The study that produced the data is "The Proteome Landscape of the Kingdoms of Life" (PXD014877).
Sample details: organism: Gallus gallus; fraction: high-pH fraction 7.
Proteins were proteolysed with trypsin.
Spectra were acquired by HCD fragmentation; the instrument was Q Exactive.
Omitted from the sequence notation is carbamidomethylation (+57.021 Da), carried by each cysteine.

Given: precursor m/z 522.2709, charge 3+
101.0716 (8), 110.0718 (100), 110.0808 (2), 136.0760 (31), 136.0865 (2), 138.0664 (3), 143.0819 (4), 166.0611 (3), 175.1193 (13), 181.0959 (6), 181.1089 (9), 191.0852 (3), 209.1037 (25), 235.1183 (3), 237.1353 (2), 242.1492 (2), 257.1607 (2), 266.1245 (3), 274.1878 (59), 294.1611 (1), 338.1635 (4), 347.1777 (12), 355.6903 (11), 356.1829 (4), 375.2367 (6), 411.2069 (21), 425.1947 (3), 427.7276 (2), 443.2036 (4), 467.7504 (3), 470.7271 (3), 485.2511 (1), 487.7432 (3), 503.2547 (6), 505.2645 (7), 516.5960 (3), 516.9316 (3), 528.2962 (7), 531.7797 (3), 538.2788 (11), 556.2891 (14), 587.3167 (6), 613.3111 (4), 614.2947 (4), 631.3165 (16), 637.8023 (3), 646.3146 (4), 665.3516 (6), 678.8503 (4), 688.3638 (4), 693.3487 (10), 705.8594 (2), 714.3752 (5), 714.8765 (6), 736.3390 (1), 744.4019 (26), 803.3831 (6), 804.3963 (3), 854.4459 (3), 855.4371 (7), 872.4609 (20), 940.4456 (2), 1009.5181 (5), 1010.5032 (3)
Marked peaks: 175.12 (y1 +R) | 274.19 (y2 +V) | 503.25 (y4 +ND) | 631.32 (y5 +Q) | 744.40 (y6 +L) | 872.46 (y7 +Q) | 1009.52 (y8 +H) | 505.26 (y8 2+) | 678.85 (y11 2+ +FSL) | 714.38 (y12 2+ +A) | 209.10 (b2 +HA) | 443.20 (b4 +FS) | 556.29 (b5 +L) | 693.35 (b6 +H) | 347.18 (b6 2+) | 411.21 (b7 2+ +Q) | 467.75 (b8 2+ +L) | 531.78 (b9 2+ +Q) | 646.31 (b11 2+ +ND) | 257.16 (y2-NH3) | 485.25 (y4-H2O) | 613.31 (y5-H2O) | 614.29 (y5-NH3) | 854.45 (y7-H2O) | 855.44 (y7-NH3) | 427.73 (y7-H2O 2+) | 705.86 (y12-NH3 2+) | 338.16 (b3-H2O) | 425.19 (b4-H2O) | 538.28 (b5-H2O) | 637.80 (b11-NH3 2+) | 181.11 (a2) | 528.30 (a5) | 665.35 (a6) | 516.60 (precursor-NH3 3+) | 242.15 (int(QL)) | 266.12 (int(HQ)) | 101.07 (immonium Q) | 110.07 (immonium H) | 516.93 (precursor-NH3 3+ M+1) | 714.88 (y12 2+ M+1)
Match: HAFSLHQLQNDVR
How sure: very high, 99%
Elemental formula: C68H105N23O20
Intensity explained: 80%
Bonds covered: 10 of 12
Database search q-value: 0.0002
Protein match: Ubiquitin carboxyl-terminal hydrolase (USP5, A0A8V0ZUX9)
Taxon: Gallus gallus
Neutral mass: 1563.791 Da